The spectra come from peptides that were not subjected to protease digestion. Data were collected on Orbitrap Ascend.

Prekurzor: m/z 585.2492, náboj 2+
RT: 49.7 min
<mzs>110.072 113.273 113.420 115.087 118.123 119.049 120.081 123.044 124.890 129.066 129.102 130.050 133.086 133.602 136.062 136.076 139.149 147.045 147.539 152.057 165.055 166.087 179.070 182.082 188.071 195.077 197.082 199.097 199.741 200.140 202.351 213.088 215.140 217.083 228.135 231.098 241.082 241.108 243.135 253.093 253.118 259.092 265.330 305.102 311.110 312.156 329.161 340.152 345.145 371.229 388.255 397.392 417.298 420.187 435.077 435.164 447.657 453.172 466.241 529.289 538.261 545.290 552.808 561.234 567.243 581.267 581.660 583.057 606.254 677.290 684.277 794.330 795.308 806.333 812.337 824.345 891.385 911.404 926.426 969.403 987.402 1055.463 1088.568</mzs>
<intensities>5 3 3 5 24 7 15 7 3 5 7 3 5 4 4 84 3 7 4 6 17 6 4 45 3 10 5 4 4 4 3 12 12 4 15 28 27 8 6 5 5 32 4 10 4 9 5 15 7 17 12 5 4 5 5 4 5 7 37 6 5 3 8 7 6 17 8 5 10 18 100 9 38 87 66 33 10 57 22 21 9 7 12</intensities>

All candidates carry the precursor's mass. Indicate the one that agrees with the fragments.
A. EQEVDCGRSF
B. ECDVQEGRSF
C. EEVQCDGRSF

Option C. How many b and y ions match? 4 for A, 3 for B and 8 for C.

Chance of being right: 0.99
What each peak is: 120.081 is Imm-F, 166.087 is y1, 231.098 is a2, 241.082 is b2-18, 253.118 is y2, 259.092 is b2, 340.152 is b3-18, 466.241 is y4, 581.267 is y5, 684.277 is y6, 794.330 is y7-18, 795.308 is y7-17, 812.337 is y7, 911.404 is y8